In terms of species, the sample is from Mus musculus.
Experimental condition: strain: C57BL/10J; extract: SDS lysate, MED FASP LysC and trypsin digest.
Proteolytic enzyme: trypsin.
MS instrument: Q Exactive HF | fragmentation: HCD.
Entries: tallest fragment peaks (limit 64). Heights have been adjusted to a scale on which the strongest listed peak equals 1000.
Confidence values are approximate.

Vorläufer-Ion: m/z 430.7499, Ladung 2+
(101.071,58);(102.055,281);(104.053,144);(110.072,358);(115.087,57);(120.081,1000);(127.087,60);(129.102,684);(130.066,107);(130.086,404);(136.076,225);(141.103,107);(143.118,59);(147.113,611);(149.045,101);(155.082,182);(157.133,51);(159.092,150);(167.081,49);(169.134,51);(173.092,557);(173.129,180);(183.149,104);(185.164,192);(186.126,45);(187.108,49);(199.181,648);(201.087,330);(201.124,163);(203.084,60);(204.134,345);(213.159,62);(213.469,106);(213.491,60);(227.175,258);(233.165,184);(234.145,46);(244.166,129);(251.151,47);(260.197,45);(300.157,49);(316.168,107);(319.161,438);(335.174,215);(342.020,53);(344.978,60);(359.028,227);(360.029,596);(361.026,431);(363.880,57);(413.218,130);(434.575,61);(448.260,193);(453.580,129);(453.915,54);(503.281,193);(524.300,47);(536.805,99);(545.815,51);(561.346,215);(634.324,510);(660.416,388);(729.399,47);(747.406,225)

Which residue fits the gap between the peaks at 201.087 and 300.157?
The two peaks differ by 99.070; this matches valine (V), residue mass 99.068.

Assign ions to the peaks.
147.11 y1
335.17 y3
448.26 y4
561.35 y5
660.42 y6
201.09 b2
300.16 b3
129.10 y1-18
130.09 y1-17
173.09 a2
102.06 imm E
104.05 imm M

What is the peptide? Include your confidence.
AEVLLGMK
P(correct): 0.98